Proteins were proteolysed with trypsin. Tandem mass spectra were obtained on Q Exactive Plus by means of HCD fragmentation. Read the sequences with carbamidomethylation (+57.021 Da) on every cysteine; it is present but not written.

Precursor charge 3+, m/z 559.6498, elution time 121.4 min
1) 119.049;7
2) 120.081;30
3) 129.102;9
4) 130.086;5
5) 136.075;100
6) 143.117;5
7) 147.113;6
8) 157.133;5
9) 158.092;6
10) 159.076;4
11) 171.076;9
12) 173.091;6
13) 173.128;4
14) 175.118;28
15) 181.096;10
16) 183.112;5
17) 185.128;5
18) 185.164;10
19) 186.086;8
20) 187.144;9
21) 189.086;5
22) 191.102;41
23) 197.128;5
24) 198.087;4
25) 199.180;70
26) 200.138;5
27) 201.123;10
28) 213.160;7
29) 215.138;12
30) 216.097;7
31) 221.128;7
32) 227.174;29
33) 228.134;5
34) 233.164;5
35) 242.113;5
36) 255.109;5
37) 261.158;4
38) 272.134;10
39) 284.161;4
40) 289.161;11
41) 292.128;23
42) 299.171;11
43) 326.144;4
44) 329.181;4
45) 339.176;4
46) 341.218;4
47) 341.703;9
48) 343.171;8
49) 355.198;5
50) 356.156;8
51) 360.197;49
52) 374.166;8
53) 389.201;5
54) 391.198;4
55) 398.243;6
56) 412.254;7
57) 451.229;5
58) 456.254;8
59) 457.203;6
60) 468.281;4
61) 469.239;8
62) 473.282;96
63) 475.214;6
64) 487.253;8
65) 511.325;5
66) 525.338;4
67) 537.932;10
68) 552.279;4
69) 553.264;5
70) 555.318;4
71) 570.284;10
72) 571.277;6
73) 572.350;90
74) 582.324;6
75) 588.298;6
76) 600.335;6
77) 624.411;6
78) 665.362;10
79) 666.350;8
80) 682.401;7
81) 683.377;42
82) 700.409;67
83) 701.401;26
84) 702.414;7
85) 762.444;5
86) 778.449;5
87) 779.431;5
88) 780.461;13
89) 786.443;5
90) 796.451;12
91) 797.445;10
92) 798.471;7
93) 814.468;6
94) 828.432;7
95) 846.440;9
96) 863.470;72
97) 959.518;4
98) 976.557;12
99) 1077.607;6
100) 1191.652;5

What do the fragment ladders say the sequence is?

From precursor m/z 559.6498 and charge 3+, the neutral mass comes to 1675.928 Da.

y series, read from the C-terminus, beginning at water plus a proton (19.018):
y1 175.118: +156.100 = R
y2 289.161: +114.043 = N
y3 360.197: +71.036 = A
y4 473.282: +113.085 = L/I
y5 572.350: +99.068 = V
y6 700.409: +128.059 = Q
y7 863.470: +163.061 = Y
y8 976.557: +113.087 = L/I
y9 1077.607: +101.050 = T
y10 1191.652: +114.045 = N
Whole peptide (MH+) minus the last y ion: 485.28 = a gap (residues unknown)

The b series goes from the N-terminus, and its starting value is a proton (1.007):
b2 227.174: +226.167 = tentatively L/I + L/I
b? 600.335: +373.161 = a gap (residues unknown)
b? 814.468: +214.133 = possibly L/I + T

Across the two ladders, b 227.174 to the complement of y 1191.652: 259.12 = possibly C(+57.02) + V, or K + M, or M + Q

Sequence with mass gaps: {226.167}{259.12}NTLYQVLANR. Read L as L or I.

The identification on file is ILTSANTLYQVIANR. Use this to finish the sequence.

The gap of 226.167 is IL, calculated 226.168.
The gap of 259.12 is TSA, calculated 259.117.
The peptide's calculated mass is 1675.926 Da.

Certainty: confident
Interpreted peaks:
175.118 → y(1)
289.161 → y(2)
360.197 → y(3)
473.282 → y(4)
572.350 → y(5)
700.409 → y(6)
863.470 → y(7)
976.557 → y(8)
1077.607 → y(9)
1191.652 → y(10)
227.174 → b(2)
600.335 → b(6)
814.468 → b(8)
158.092 → y(1)-NH3
272.134 → y(2)-NH3
343.171 → y(3)-NH3
456.254 → y(4)-NH3
555.318 → y(5)-NH3
846.440 → y(7)-NH3
666.350 → y(12)-H2O²⁺
468.281 → b(5)-H2O
582.324 → b(6)-H2O
683.377 → b(7)-H2O
796.451 → b(8)-H2O
797.445 → b(8)-NH3
959.518 → b(9)-H2O
199.180 → a(2)
157.133 → internal-IA-CO
159.076 → internal-SA
171.076 → internal-TS-H2O
185.128 → internal-IA
185.164 → internal-VI-CO
186.086 → internal-AN
187.144 → internal-LT-CO
189.086 → internal-TS
197.128 → internal-LT-H2O
198.087 → internal-NT-H2O
200.138 → internal-QV-CO
213.160 → internal-VI
215.138 → internal-LT
216.097 → internal-NT
228.134 → internal-QV
292.128 → internal-YQ
299.171 → internal-IAN
329.181 → internal-NTL
341.218 → internal-QVI
374.166 → internal-TSAN
391.198 → internal-YQV
412.254 → internal-QVIA
136.075 → imm. Y